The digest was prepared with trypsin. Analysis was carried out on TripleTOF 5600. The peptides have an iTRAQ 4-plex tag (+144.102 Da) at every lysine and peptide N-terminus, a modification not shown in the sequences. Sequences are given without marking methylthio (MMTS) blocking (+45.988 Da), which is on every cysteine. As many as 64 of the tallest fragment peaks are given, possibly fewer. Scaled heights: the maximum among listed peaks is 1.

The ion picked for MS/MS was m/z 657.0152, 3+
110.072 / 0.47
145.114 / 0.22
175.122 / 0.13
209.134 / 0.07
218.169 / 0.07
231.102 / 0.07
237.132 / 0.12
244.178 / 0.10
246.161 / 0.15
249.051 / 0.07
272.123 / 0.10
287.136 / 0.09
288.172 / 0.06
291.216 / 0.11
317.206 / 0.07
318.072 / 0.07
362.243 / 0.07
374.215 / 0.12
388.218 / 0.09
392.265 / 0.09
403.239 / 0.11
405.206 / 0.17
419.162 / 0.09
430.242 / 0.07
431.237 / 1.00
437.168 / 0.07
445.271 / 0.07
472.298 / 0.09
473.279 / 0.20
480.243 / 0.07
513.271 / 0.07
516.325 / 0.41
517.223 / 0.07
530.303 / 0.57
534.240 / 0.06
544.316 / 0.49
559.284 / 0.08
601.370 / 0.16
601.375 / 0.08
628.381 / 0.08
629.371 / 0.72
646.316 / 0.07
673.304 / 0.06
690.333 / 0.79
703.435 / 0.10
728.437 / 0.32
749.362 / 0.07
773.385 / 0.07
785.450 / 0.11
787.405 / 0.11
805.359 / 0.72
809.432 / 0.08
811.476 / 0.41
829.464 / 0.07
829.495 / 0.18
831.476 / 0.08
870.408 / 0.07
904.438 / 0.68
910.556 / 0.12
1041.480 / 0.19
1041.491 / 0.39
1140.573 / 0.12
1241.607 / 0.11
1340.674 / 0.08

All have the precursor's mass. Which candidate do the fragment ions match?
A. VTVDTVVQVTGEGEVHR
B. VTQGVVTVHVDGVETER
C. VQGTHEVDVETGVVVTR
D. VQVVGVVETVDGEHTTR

B, namely VTQGVVTVHVDGVETER. Matched b and y ions per candidate: 2 for A, 15 for B, 3 for C and 2 for D.

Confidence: 99%
Matched peaks: 110.072 imm(H) | 175.122 y1 | 237.132 internal-VH | 244.178 b1 | 272.123 internal-VDG | 287.136 y2-17 | 405.206 y3 | 473.279 b3 | 513.271 b4-17 | 517.223 y4-17 | 530.303 b4 | 601.375 a5 | 629.371 b5 | 673.304 y6-17 | 690.333 y6 | 728.437 b6 | 805.359 y7 | 811.476 b7-18 | 829.495 b7 | 904.438 y8 | 910.556 b8-18 | 1041.491 y9 | 1140.573 y10 | 1241.607 y11 | 1340.674 y12